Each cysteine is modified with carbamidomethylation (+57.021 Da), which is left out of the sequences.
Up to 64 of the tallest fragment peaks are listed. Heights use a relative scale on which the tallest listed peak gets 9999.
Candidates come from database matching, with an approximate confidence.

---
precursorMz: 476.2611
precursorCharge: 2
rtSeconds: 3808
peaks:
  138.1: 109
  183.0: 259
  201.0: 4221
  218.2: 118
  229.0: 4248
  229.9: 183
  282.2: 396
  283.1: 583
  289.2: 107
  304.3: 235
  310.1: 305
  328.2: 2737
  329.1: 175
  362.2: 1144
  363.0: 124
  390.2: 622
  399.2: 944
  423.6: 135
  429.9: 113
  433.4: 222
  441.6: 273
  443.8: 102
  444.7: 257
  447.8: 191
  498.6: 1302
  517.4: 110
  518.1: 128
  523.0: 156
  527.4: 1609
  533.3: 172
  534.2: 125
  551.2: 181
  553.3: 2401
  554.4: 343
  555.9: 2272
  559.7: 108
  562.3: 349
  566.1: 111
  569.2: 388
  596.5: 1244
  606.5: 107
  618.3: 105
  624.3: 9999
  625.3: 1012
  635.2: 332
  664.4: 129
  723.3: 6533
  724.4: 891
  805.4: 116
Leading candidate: DLVAYTAAK
Match confidence: 0.99
Mods: none
Elemental formula: C43H70N10O14
Error: +0.4 ppm
Share of listed intensity explained: 75%
Bond coverage: 4 of 8
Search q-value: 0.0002
Measured neutral mass: 950.508 Da
Residues the ladder does not order: D1-L2, T6-K9
Peak labels: y4 390.2 | y5 553.3 | y6 624.3 | y7 723.3 | y7^2 362.2 | b2 229.0 | b3 328.2 | b4 399.2 | b5 562.3 | b3-18 310.1 | a2 201.0 | a6 635.2 | y5 13C 554.4 | y6 13C 625.3 | y7 13C 724.4

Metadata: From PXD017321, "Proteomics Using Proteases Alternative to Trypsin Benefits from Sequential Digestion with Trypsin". Biological source: Schizosaccharomyces pombe OY26. Sample conditions: strain: oy26; material: whole cell lysate; extract: in-gel digest with AspN. The digesting enzyme was Asp-N. MS/MS on LTQ Orbitrap Elite, fragmentation by CID. Fragments were measured at unit resolution, so match them within 0.5 m/z.